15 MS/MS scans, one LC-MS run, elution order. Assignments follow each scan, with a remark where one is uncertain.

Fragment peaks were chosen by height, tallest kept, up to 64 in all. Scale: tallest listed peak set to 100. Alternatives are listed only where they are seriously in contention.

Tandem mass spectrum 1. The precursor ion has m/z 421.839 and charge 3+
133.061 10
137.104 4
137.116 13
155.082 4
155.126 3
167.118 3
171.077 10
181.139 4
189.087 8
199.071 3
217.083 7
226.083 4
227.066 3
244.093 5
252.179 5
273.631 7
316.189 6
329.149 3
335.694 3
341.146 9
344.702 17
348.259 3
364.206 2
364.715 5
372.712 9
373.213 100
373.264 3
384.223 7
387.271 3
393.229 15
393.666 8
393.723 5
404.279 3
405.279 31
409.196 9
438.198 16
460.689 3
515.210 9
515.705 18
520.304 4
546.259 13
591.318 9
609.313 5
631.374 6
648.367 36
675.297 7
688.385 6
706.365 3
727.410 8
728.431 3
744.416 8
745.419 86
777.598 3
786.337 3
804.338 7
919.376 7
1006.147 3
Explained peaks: 181.139: y1, 409.196: y2, 546.259: y3, 273.631: y3^2, 675.297: y4, 804.338: y5, 919.376: y6, 217.083: b2, 329.149: y4-H2O^2, 786.337: y5-H2O, 393.666: y5-H2O^2, 515.210: y7-H2O^2, 515.705: y7-NH3^2, 199.071: b2-H2O, 189.087: a2
Matches: {"TDQDEEHC[+125.0477]R[+6.0201]": 0.90}
Protein: Proteasomal ubiquitin receptor ADRM1 (ADRM1, Q16186) | Taxon: Homo sapiens

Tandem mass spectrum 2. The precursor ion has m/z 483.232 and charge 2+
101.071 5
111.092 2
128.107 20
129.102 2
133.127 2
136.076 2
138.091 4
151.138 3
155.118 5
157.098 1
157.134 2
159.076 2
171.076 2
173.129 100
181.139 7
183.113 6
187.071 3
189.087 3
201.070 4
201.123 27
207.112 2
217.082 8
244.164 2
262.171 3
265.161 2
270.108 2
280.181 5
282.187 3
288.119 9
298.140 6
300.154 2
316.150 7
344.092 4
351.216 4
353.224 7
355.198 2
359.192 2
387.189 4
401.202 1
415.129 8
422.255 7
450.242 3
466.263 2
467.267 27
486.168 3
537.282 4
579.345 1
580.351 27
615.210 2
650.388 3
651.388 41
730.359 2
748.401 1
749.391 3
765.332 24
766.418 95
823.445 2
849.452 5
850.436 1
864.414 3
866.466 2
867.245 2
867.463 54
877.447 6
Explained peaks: 151.138: y1, 280.181: y2, 351.216: y3, 422.255: y4, 537.282: y5, 765.332: y6, 864.414: y7, 201.123: b2, 133.127: y1-H2O, 262.171: y2-H2O, 183.113: b2-H2O, 173.129: a2, 415.129: int. C[+125.0477]DA, 486.168: int. C[+125.0477]DAA
Matches: {"TVC[+125.0477]DAAEK[+4.0251]": 0.90}
Protein: Perilipin-3 (PLIN3, O60664) | Taxon: Homo sapiens

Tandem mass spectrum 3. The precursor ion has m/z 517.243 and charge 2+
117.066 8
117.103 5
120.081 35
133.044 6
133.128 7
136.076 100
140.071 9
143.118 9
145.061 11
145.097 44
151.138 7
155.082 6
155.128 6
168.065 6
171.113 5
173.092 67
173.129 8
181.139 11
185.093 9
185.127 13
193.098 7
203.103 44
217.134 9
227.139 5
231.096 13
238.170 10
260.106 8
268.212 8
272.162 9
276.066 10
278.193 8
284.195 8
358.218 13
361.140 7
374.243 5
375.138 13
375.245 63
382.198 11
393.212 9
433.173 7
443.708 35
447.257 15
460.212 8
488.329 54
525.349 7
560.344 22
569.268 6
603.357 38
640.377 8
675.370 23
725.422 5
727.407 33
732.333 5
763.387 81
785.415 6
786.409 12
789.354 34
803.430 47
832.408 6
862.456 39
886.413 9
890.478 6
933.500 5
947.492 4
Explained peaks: 151.138: y1, 238.170: y2, 569.268: y5, 732.333: y6, 789.354: y7, 886.413: y8, 443.708: y8^2, 133.128: y1-H2O, 217.134: a2, 433.173: int. PGYD, 120.081: F immonium, 136.076: Y immonium
Matches: {"FPGYDSESK[+4.0251]": 0.85, "something else": 0.15}
Mods: a SILAC label on K9 | Protein: Large ribosomal subunit protein uL18 (RPL5, P46777) | Taxon: Homo sapiens | Stretches of unproven order: D5-E7

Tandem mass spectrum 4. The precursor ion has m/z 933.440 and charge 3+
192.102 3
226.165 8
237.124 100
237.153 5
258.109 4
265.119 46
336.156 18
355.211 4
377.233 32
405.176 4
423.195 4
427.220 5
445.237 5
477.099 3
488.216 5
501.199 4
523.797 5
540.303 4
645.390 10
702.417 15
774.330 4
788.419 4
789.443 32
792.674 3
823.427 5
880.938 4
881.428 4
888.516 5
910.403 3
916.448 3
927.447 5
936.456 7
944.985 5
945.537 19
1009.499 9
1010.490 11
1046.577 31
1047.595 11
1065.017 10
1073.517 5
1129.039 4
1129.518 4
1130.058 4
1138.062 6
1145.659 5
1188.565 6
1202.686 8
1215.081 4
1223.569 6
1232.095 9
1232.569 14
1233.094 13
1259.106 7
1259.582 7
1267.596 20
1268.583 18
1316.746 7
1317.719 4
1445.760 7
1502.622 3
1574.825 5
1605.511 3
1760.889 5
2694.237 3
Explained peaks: 226.165: y2, 355.211: y3, 645.390: y6, 702.417: y7, 789.443: y8, 888.516: y9, 945.537: y10, 1046.577: y11, 523.797: y11^2, 1145.659: y12, 1202.686: y13, 1445.760: y15, 1574.825: y16, 823.427: y17^2, 1760.889: y18, 880.938: y18^2, 1009.499: y20^2, 1073.517: y21^2, 1188.565: y23^2, 1232.095: y24^2, 1267.596: y25^2, 265.119: b2, 336.156: b3, 423.195: b4, 237.153: y4-H2O^2, 936.456: y19-NH3^2, 1065.017: y21-NH3^2, 1129.039: y22-H2O^2, 1129.518: y22-NH3^2, 1223.569: y24-NH3^2, 1259.106: y25-NH3^2, 405.176: b4-H2O, 237.124: a2, 927.447: precursor-H2O^3, 258.109: int. EQ, 501.199: int. QEQD
Matches: {"TYASTEQEQDAEENGVTGVSGPGK[+8.0142]EAK[+8.0142]": 0.99}
Mods: a heavy SILAC label on K24 and a heavy SILAC label on K27 | Protein: Multidrug resistance-associated protein 1 (ABCC1, P33527) | Taxon: Homo sapiens | Stretches of unproven order: T1-Y2, T5-E6, E8-Q9, E13-N14, P22-K24, A26-K27

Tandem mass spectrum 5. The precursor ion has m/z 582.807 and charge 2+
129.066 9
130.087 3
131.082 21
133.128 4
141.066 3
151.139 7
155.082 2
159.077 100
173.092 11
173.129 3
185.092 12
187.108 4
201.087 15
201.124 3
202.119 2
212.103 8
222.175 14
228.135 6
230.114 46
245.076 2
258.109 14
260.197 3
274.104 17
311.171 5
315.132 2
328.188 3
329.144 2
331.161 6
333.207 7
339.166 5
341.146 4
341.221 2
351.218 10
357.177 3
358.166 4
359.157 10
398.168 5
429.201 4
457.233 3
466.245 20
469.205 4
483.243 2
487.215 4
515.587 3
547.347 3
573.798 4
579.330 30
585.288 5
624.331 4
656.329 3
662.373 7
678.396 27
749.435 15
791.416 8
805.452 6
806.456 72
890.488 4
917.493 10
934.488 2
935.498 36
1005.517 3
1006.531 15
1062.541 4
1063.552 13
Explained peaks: 151.139: y1, 222.175: y2, 351.218: y3, 466.245: y4, 579.330: y5, 678.396: y6, 749.435: y7, 806.456: y8, 935.498: y9, 1006.531: y10, 1063.552: y11, 159.077: b2, 230.114: b3, 359.157: b4, 487.215: b6, 133.128: y1-H2O, 333.207: y3-H2O, 917.493: y9-H2O, 141.066: b2-H2O, 212.103: b3-H2O, 341.146: b4-H2O, 398.168: b5-H2O, 469.205: b6-H2O, 131.082: a2, 202.119: a3, 331.161: a4, 573.798: precursor-H2O^2, 129.066: int. GA, 173.092: int. AE-CO, 201.087: int. AE, 228.135: int. GAV, 245.076: int. DE, 258.109: int. GAE, 315.132: int. GAEG, 328.188: int. VLD, 329.144: int. AEGA, 341.221: int. GAVL, 357.177: int. EGAV, 429.201: int. LDEA, 457.233: int. VLDE
Matches: {"TGAEGAVLDEAK[+4.0251]": 0.99}
Mods: a SILAC label on K12 | Stretches of unproven order: none

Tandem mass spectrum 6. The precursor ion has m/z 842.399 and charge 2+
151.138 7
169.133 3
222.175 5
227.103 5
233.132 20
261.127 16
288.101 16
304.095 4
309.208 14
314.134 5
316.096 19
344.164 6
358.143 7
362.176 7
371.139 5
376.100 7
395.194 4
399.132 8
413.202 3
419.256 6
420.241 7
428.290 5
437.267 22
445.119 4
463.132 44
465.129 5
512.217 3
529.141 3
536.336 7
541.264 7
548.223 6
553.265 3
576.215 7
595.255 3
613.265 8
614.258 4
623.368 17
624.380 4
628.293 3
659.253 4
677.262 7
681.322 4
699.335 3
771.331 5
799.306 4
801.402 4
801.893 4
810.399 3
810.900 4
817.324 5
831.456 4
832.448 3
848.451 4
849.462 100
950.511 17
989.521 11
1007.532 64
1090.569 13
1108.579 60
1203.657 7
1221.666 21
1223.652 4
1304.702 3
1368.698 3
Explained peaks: 151.138: y1, 222.175: y2, 309.208: y3, 437.267: y4, 536.336: y5, 623.368: y6, 849.462: y8, 950.511: y9, 1007.532: y10, 1108.579: y11, 1221.666: y12, 1368.698: y13, 316.096: b2, 463.132: b3, 576.215: b4, 677.262: b5, 419.256: y4-H2O, 420.241: y4-NH3, 831.456: y8-H2O, 989.521: y10-H2O, 1090.569: y11-H2O, 1203.657: y12-H2O, 1304.702: y13-CH4SO, 399.132: b3-CH4SO, 445.119: b3-H2O, 512.217: b4-CH4SO, 613.265: b5-CH4SO, 659.253: b5-H2O, 771.331: b7-CH4SO, 817.324: b7-H2O, 288.101: a2, 548.223: a4, 810.399: precursor-CH4SO^2, 227.103: int. PE, 233.132: int. M[+15.9949]L-CO, 261.127: int. M[+15.9949]L, 314.134: int. PES, 344.164: int. M[+15.9949]LT-H2O, 362.176: int. M[+15.9949]LT, 376.100: int. C[+125.0477]M[+15.9949], 413.202: int. PESV, 541.264: int. PESVQ, 628.293: int. PESVQS, 810.900: precursor-CH4SO^2+i
Matches: {"SC[+125.0477]M[+15.9949]LTGTPESVQSAK[+4.0251]": 0.90}
Protein: Far upstream element-binding protein 1 (FUBP1, Q96AE4) | Taxon: Homo sapiens

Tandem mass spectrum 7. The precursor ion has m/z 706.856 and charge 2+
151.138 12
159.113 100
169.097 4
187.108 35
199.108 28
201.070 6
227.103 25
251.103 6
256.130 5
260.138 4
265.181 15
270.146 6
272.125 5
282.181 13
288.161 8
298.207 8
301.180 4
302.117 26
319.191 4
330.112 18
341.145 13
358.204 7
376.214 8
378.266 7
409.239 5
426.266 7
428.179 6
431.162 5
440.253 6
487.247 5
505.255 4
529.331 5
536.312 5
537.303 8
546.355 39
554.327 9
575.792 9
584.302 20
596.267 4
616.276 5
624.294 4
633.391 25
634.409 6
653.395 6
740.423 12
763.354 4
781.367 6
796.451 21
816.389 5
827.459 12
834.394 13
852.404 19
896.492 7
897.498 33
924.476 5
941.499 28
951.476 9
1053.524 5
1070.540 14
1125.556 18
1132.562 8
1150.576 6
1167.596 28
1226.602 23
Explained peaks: 151.138: y1, 265.181: y2, 378.266: y3, 546.355: y5, 633.391: y6, 796.451: y7, 897.498: y8, 1125.556: y9, 1226.602: y10, 187.108: b2, 529.331: y5-NH3, 440.253: y8-H2O^2, 169.097: b2-H2O, 270.146: b3-H2O, 159.113: a2, 251.103: int. YS, 256.130: int. SPA, 282.181: int. PAL, 302.117: int. TC[+125.0477]-CO, 330.112: int. TC[+125.0477], 431.162: int. TC[+125.0477]T
Matches: {"SVTC[+125.0477]TYSPALNK[+4.0251]": 0.90}
Protein: Cellular tumor antigen p53 (TP53, P04637) | Taxon: Homo sapiens

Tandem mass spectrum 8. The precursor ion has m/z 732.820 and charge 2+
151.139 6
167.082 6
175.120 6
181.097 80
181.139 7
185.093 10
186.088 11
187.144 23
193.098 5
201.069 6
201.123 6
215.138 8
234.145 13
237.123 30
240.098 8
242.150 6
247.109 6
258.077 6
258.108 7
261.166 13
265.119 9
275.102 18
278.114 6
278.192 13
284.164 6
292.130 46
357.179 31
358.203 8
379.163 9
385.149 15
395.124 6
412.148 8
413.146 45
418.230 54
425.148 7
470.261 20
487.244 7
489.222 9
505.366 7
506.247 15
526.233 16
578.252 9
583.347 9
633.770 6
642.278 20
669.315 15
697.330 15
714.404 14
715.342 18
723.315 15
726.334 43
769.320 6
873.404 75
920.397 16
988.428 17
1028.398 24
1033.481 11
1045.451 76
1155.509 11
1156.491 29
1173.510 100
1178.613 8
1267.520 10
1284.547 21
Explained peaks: 181.139: y1, 278.192: y2, 506.247: y3, 669.315: y4, 726.334: y5, 873.404: y6, 988.428: y7, 1045.451: y8, 1173.510: y9, 292.130: b2, 261.166: y2-NH3, 489.222: y3-NH3, 1155.509: y9-H2O, 1156.491: y9-NH3, 578.252: y9-H2O^2, 1284.547: y10-NH3, 642.278: y10-H2O^2, 275.102: b2-NH3, 186.088: int. QG
Matches: {"YQQGDFGYC[+125.0477]PR[+6.0201]": 0.90}
Protein: Casein kinase II subunit beta (CSNK2B, P67870) | Taxon: Homo sapiens

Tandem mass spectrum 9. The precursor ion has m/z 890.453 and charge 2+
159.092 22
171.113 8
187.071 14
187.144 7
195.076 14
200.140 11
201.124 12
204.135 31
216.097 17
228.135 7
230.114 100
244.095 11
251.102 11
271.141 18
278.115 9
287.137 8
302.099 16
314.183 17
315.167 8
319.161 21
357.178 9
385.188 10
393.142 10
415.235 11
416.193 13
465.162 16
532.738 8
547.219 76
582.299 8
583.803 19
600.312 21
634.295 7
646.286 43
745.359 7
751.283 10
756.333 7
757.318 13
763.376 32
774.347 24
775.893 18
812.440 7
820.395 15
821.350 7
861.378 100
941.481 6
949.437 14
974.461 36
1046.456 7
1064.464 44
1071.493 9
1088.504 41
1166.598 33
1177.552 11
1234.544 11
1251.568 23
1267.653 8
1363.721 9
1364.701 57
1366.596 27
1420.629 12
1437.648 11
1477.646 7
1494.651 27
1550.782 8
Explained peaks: 812.440: y7, 941.481: y8, 1166.598: y10, 583.803: y10^2, 1267.653: y11, 1364.701: y12, 1550.782: y13, 775.893: y13^2, 230.114: b2, 416.193: b3, 357.178: int. DQL, 385.188: int. WPT, 159.092: W immonium
Matches: {"TQWPTPQEYDQLAAK[+4.0251]": 0.65, "something else": 0.35}

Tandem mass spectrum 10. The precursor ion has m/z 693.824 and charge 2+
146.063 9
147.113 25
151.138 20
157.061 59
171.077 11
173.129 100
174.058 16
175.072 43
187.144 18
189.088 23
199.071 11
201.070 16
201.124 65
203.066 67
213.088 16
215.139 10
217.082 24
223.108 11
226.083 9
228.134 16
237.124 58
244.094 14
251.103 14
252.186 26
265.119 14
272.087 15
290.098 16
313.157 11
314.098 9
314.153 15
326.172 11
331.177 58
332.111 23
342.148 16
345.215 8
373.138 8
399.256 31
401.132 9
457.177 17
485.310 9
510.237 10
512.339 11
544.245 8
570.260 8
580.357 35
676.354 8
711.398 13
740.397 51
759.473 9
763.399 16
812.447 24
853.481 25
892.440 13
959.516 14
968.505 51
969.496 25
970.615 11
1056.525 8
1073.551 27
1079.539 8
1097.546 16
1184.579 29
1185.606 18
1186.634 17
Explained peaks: 151.138: y1, 252.186: y2, 399.256: y3, 512.339: y4, 740.397: y5, 853.481: y6, 968.505: y7, 1097.546: y8, 1184.579: y9, 203.066: b2, 290.098: b3, 1079.539: y8-H2O, 272.087: b3-H2O, 401.132: b4-H2O, 175.072: a2, 314.098: int. DSE-H2O, 332.111: int. DSE, 457.177: int. DIC[+125.0477], 570.260: int. DIC[+125.0477]L
Matches: {"SDSEDIC[+125.0477]LFTK[+4.0251]": 0.90}
Protein: Ribosomal L1 domain-containing protein 1 (RSL1D1, O76021) | Taxon: Homo sapiens

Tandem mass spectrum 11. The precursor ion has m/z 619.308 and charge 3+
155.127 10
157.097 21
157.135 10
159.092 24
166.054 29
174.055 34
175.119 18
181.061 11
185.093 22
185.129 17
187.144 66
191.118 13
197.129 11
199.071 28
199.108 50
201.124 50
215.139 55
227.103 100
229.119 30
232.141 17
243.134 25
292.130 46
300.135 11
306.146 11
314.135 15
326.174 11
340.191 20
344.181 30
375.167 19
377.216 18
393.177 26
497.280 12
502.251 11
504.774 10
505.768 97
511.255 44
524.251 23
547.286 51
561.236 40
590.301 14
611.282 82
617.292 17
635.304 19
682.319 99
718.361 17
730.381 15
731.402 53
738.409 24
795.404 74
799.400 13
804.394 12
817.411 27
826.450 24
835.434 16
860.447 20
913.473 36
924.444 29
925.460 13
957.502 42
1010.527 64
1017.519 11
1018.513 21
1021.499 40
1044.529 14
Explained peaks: 175.119: y1, 377.216: y3, 524.251: y4, 611.282: y5, 306.146: y5^2, 682.319: y6, 795.404: y7, 924.444: y8, 1021.499: y9, 511.255: y9^2, 292.130: b2, 393.177: b3, 635.304: b5, 547.286: y5-CH4SO, 731.402: y7-CH4SO, 860.447: y8-CH4SO, 957.502: y9-CH4SO, 502.251: y9-H2O^2, 1044.529: y10-CH4SO, 375.167: b3-H2O, 617.292: b5-H2O, 730.381: b6-H2O, 817.411: b7-H2O, 314.135: int. SPE, 326.174: int. TLE-H2O, 344.181: int. TLE, 159.092: W immonium
Matches: {"TW[+3.9949]TLELSPELASM[+15.9949]TTR": 0.90}
Mods: oxidation to kynurenine on W2 and oxidation on M13 | Protein: Nuclear pore complex protein Nup205 (NUP205, Q92621) | Taxon: Homo sapiens | Stretches of unproven order: T1-W2, L4-E5, L6-S7

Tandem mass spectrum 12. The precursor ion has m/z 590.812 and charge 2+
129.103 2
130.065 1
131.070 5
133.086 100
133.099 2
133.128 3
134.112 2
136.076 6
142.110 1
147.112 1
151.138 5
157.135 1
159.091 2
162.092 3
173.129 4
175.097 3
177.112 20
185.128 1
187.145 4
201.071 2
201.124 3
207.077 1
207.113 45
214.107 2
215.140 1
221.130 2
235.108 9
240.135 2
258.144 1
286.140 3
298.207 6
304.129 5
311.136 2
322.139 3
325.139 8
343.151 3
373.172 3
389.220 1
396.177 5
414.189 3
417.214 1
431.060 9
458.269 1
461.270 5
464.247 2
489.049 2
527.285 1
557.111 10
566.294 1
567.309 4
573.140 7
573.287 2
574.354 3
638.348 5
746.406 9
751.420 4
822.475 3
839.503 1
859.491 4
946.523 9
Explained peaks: 151.138: y1, 298.207: y2, 461.270: y3, 574.354: y4, 746.406: y6, 859.491: y7, 946.523: y8, 235.108: b2, 322.139: b3, 133.128: y1-H2O, 134.112: y1-NH3, 304.129: b3-H2O, 417.214: b4-H2O, 207.113: a2, 240.135: int. SLG-H2O, 258.144: int. SLG, 286.140: int. LGD, 373.172: int. SLGD, 136.076: Y immonium
Matches: {"SFSLGDIYFK[+4.0251]": 0.99}
Mods: a SILAC label on K10 | Protein: Cation-independent mannose-6-phosphate receptor (IGF2R, P11717) | Taxon: Homo sapiens | Stretches of unproven order: S1-F2, G5-D6

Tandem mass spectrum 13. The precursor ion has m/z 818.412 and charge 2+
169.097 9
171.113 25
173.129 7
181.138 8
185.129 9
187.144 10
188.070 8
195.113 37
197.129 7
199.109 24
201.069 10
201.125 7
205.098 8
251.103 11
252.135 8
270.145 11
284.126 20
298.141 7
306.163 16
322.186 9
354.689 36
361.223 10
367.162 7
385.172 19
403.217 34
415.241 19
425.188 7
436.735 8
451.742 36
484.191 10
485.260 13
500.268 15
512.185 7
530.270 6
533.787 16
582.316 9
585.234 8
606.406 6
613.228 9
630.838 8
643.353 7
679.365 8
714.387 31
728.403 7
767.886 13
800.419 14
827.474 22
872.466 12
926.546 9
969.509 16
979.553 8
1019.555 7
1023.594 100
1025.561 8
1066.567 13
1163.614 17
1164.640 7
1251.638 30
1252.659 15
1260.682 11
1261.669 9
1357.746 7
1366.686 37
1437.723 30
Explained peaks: 181.138: y1, 415.241: y3, 530.270: y4, 643.353: y5, 714.387: y6, 827.474: y7, 926.546: y8, 1023.594: y9, 1251.638: y10, 1366.686: y11, 1437.723: y12, 767.886: y13^2, 199.109: b2, 270.145: b3, 385.172: b4, 613.228: b5, 252.135: b3-H2O, 367.162: b4-H2O, 171.113: a2, 585.234: a5, 169.097: int. PA, 185.129: int. IA, 197.129: int. PV, 284.126: int. PAD, 425.188: int. C[+125.0477]PV, 512.185: int. PADC[+125.0477]
Matches: {"TPADC[+125.0477]PVIAIDSFR[+6.0201]": 0.90}
Protein: Endoplasmic reticulum resident protein 44 (ERP44, Q9BS26) | Taxon: Homo sapiens

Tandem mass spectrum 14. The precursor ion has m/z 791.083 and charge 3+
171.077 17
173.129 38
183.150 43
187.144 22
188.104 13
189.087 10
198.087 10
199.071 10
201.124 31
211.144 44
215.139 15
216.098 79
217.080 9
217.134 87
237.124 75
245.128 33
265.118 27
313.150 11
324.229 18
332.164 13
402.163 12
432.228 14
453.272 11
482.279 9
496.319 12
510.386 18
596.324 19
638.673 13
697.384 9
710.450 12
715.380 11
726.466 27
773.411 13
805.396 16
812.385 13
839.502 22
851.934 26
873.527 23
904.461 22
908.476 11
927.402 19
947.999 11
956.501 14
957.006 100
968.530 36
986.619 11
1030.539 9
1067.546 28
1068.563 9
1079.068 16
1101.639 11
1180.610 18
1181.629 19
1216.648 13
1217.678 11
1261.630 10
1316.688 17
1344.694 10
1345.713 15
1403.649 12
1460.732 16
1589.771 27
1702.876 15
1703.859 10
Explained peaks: 496.319: y4, 710.450: y6, 839.502: y7, 968.530: y8, 1181.629: y10, 1344.694: y11, 201.124: b2, 332.164: b3, 715.380: b7, 173.129: a2
Matches: {"TVMVANVGPASYNVEETLTTLR[+6.0201]": 0.90}
Mods: a heavy SILAC label on R22 | Protein: Kinesin-like protein KIF3B (KIF3B, O15066) | Taxon: Homo sapiens | Stretches of unproven order: T1-V2, V4-V7, G8-S11, N13-V14, T17-L18, T19-R22

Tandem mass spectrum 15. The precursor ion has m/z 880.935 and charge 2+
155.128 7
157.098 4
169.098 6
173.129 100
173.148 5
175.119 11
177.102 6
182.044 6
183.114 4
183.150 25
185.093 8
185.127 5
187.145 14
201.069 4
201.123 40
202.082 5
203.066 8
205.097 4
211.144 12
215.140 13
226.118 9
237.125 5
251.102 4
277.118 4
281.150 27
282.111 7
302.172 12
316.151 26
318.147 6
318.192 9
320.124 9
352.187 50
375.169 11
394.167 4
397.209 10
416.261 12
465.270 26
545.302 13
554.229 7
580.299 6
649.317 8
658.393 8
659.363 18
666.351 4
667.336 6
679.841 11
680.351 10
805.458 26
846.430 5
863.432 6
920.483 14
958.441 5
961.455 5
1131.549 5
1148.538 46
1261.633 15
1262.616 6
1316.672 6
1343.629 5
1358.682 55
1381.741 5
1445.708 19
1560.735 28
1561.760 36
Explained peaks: 175.119: y1, 416.261: y3, 545.302: y4, 658.393: y5, 805.458: y6, 920.483: y7, 1148.538: y8, 1261.633: y9, 1358.682: y10, 679.841: y10^2, 1445.708: y11, 1560.735: y12, 201.123: b2, 316.151: b3, 183.114: b2-H2O, 173.129: a2, 157.098: int. SP-CO, 183.150: int. PI-CO, 185.093: int. SP, 203.066: int. DS, 211.144: int. PI, 554.229: int. PIC[+125.0477]D
Matches: {"TVDSPIC[+125.0477]DFLELQR": 0.90}
Protein: Cell cycle and apoptosis regulator protein 2 (CCAR2, Q8N163) | Taxon: Homo sapiens

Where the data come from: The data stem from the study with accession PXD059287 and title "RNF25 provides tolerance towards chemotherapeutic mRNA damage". Material from Homo sapiens was analysed. SILAC HAP1 lysates (RIPA, 500 mM NaCl, sonication) pooled 1:1:1, acetone precipitated, trypsin digested; diGly antibody or TiO2 enrichment, SCX fractionation, StageTips; nanoLC C18 55 cm, DDA top15 HCD on Orbitrap. Conditions of this sample: strain: HAP1; material: cells; dose: 5 µM; time: 4 hours; extract: diGly (ubiquitin remnant) peptide enrichment. Digest: trypsin. Instrument: Q Exactive Plus; fragmentation: HCD.